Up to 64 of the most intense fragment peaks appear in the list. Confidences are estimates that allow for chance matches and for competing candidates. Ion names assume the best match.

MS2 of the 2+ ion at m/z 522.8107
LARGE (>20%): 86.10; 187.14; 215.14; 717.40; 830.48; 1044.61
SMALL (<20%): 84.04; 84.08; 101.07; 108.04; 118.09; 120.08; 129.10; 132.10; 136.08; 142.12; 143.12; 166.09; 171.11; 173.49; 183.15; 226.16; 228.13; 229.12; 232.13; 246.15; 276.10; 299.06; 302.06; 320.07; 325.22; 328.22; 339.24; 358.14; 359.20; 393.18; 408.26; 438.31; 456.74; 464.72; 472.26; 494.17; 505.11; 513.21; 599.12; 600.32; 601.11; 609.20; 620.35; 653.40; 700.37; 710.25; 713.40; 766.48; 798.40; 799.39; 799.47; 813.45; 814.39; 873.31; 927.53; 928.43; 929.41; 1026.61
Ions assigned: y1 at 118.09; y2 at 246.15; y3 at 393.18; y5 at 620.35; y6 at 717.40; y6++ at 359.20; y7 at 830.48; b2 at 215.14; b3 at 328.22; b7 at 799.47; b8 at 927.53; y2-H2O at 228.13; y2-NH3 at 229.12; y6-CH4SO at 653.40; y6-NH3 at 700.37; y7-CH4SO at 766.48; y7-NH3 at 813.45; a2 at 187.14; precursor at 1044.61; internal PK at 226.16; internal M[+15.9949]Q at 276.10; internal PKV at 325.22; internal LPK at 339.24; internal LPKV at 438.31; internal PKVM[+15.9949] at 472.26; internal PKVM[+15.9949]Q at 600.32; imm Q-NH3 at 84.04; imm K-NH3 at 84.08; imm L/I at 86.10; imm Q at 101.07
Proposed sequence: TILPKVM[+15.9949]QV (very strong, 99%)
Theoretical neutral mass: 1043.6049 Da
Error: +1.9 ppm
Intensity explained: 83%
Bond coverage: 6 of 8
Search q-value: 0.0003
Source protein: Microfibrillar-associated protein 1 (MFAP1, P55081)
Residues: 372-380
Order not fixed by the main ion series: T1-I2, K5-V6

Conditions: The sample derives from Homo sapiens. Sample conditions: run type: fraction series; strain: SK-N-MC expressing HLA-A*02:01; material: cells; health: Ewing sarcoma; treatment: untreated; extract: HLA class I peptides (bb7.2 immunoprecipitation); fraction: 5. Protease digestion: not performed. Data acquired on Orbitrap Fusion.